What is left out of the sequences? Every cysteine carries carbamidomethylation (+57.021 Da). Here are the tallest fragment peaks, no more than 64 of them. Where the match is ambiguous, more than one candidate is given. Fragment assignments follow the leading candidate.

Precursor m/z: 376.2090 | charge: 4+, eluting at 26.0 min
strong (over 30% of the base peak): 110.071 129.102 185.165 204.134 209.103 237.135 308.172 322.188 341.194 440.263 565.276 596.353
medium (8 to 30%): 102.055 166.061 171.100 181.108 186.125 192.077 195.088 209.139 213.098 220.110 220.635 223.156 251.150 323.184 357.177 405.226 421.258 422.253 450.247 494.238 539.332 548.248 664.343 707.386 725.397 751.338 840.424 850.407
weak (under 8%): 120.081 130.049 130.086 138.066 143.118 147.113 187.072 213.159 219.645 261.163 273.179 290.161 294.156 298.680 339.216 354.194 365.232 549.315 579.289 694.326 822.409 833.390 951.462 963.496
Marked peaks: 147.113 y1, 204.134 y2, 341.194 y3, 171.100 y3 2+, 440.263 y4, 220.635 y4 2+, 539.332 y5, 596.353 y6, 298.680 y6 2+, 725.397 y7, 840.424 y8, 213.159 b2, 421.258 b4, 963.496 b9, 129.102 y1-H2O, 130.086 y1-NH3, 186.125 y2-H2O, 323.184 y3-H2O, 422.253 y4-H2O, 707.386 y7-H2O, 354.194 y7-H2O 2+, 822.409 y8-H2O, 951.462 y9-NH3, 185.165 a2, 181.108 AH-CO internal, 187.072 EG internal, 195.088 HG internal, 209.103 AH internal, 209.139 VH-CO internal, 223.156 HL-CO internal, 237.135 VH internal, 251.150 HL internal, 294.156 VHG internal, 308.172 VAH internal, 322.188 AHL internal, 357.177 LQD internal, 450.247 AHLQ internal, 494.238 HLQD internal, 102.055 E immonium, 110.071 H immonium
Match: LVAHLQDEGVVHGK (confidence 99%)
PTMs: none; Precursor mass error: +1.3 ppm; Explained intensity: 79%; Bonds covered: 10 of 13; Precursor neutral mass: 1500.807 Da; Order not fixed by the main ion series: L1-V2, A3-H4, L5-Q6

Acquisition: Organism(s): Toxoplasma gondii ME49. Sample conditions: strain: ME49; extract: in-gel tryptic digest. Digestion protease: trypsin. Instrument = Orbitrap Eclipse.